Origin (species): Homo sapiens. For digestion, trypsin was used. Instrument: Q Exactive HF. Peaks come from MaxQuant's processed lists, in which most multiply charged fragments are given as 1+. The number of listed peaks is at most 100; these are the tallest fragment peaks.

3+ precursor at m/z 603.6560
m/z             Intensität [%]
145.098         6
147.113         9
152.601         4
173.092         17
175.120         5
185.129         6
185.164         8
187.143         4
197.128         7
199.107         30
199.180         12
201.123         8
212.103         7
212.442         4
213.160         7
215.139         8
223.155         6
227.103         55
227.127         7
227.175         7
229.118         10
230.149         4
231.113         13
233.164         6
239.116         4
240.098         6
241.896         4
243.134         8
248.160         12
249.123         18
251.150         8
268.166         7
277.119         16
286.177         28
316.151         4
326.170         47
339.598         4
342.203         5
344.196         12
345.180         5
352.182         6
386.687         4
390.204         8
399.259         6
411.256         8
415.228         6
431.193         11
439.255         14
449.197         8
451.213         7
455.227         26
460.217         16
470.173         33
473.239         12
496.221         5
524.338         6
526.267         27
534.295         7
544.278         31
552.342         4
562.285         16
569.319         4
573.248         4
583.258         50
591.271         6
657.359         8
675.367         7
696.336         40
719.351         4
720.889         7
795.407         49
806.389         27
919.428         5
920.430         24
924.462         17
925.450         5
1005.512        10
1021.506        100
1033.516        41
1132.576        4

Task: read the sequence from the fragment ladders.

A neutral mass of 1807.946 Da follows from the precursor at m/z 603.6560 with charge 3+.

Series: y; read from: C-terminus; start: water plus a proton (19.018):
y1 147.113: +128.095 = K
y2 248.160: +101.047 = T
y3 470.173: +222.013 = C(+119.00)
y4 583.258: +113.085 = L/I
y5 696.336: +113.078 = L/I
y6 795.407: +99.071 = V
y7 924.462: +129.055 = E
y8 1021.506: +97.044 = P
Gap between the last y ion and the whole peptide (MH+): 787.45 = an unassigned stretch

In the b series, reading runs from the N-terminus and begins at a proton (1.007):
b2 277.119: +276.112 = a gap consistent with E + F
b3 390.204: +113.085 = L/I
b5 562.285: +172.081 = a gap consistent with A + T
b6 675.367: +113.082 = L/I

Given the precursor mass, the b ion at 675.367 and the y ion at 1021.506 break bonds that are 113.09 apart: L/I

Result: <276.112>L<172.081>LLPEVLLC(+119.00)TK, incomplete where a mass is shown. Any L could be I.

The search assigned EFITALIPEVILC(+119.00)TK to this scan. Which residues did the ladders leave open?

- EF: calculated 276.111, observed 276.112
- TA: calculated 172.085, observed 172.081
Whole peptide: calculated 1807.946 Da, measured 1807.946.

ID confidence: very likely, 90%
Assignments: 147.113 (y1); 230.149 (y2-H2O); 248.160 (y2); 249.123 (a2); 268.166 (int. ITA-H2O); 277.119 (b2); 286.177 (int. ITA); 326.170 (int. PEV); 342.203 (int. EVI); 390.204 (b3); 399.259 (int. ITAL); 439.255 (int. IPEV); 470.173 (y3); 473.239 (b4-H2O); 534.295 (a5); 544.278 (b5-H2O); 552.342 (int. PEVIL); 562.285 (b5); 583.258 (y4); 657.359 (b6-H2O); 675.367 (b6); 696.336 (y5); 795.407 (y6); 924.462 (y7); 1021.506 (y8)